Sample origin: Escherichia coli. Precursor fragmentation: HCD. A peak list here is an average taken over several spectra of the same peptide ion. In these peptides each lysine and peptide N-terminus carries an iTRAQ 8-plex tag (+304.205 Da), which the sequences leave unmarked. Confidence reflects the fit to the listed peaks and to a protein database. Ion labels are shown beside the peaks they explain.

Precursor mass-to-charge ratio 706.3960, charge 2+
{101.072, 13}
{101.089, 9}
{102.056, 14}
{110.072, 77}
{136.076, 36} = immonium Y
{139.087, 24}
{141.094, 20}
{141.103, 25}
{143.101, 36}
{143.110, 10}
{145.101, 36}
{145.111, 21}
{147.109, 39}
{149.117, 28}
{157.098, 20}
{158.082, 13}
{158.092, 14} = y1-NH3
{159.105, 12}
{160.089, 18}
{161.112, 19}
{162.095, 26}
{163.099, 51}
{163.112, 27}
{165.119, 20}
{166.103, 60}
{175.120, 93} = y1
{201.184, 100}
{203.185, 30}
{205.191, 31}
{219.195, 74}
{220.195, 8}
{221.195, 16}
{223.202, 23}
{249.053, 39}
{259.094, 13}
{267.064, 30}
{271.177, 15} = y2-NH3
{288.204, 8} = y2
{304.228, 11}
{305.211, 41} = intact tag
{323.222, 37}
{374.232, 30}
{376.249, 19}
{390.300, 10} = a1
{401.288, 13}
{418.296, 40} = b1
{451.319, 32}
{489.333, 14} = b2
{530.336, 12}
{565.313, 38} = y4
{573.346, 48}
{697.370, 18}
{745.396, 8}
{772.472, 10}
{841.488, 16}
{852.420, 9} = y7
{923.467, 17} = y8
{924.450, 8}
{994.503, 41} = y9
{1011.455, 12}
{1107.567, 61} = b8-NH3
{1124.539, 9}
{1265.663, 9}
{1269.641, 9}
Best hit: IAATADNYLR
Confidence: 0.99
Modified residues: only the fixed ones; Calculated monoisotopic mass: 1410.7774 Da; Explained intensity: 25%; Bond coverage: 6 of 9; Taxon: Escherichia coli; Stretches of unproven order: T4-D6, N7-Y8